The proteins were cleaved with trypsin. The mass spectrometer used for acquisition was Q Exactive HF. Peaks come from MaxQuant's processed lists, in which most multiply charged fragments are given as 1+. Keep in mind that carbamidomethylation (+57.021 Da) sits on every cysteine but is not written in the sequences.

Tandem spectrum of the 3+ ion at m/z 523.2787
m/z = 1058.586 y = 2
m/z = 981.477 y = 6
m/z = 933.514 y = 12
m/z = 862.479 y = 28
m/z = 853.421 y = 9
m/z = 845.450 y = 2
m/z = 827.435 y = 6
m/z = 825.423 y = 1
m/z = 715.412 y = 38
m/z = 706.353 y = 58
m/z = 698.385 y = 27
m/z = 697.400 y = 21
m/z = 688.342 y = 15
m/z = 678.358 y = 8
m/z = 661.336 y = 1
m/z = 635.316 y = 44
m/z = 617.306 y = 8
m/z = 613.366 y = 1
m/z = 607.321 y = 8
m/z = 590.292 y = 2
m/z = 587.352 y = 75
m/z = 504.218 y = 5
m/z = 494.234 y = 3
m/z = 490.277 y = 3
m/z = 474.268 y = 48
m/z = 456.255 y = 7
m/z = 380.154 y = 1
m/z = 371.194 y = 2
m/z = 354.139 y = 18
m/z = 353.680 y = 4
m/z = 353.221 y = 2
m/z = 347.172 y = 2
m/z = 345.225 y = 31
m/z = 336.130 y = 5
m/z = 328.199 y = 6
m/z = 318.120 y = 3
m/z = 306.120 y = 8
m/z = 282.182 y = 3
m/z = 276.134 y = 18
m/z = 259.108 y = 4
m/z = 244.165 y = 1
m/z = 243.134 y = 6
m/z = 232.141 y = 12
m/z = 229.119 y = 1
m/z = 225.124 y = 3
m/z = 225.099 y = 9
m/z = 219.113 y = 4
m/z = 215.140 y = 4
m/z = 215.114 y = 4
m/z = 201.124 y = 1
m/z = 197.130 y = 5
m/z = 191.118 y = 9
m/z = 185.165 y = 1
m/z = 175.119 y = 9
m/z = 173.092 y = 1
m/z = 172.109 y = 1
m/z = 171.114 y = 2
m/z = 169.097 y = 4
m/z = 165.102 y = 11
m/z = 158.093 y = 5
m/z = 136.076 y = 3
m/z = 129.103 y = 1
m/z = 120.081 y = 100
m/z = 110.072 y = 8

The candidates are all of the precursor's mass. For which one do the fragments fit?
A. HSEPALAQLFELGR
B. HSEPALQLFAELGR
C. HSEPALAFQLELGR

Select C (HSEPALAFQLELGR). Count of matched b and y ions: 11 for A, 8 for B and 15 for C.

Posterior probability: 99%
Assigned peaks:
immonium H: 110.072
immonium F: 120.081
y1-NH3: 158.093
int(PA): 169.097
int(LG): 171.114
y1: 175.119
int(AF-CO): 191.118
y2-NH3: 215.114
int(LE-CO): 215.140
int(AF): 219.113
b2: 225.099
int(LE-H2O): 225.124
y2: 232.141
int(LE): 243.134
int(FQ): 276.134
int(PAL): 282.182
y3-NH3: 328.199
b3-H2O: 336.130
y3: 345.225
int(AFQ): 347.172
int(PALA): 353.221
b7++: 353.680
b3: 354.139
int(QLE): 371.194
y4-H2O: 456.255
y4: 474.268
b5-H2O: 504.218
y5: 587.352
a6: 607.321
b6-H2O: 617.306
b6: 635.316
a7: 678.358
b7-H2O: 688.342
y6-H2O: 697.400
y6-NH3: 698.385
b7: 706.353
y6: 715.412
a8: 825.423
y7-NH3: 845.450
b8: 853.421
y7: 862.479
y8: 933.514
b9: 981.477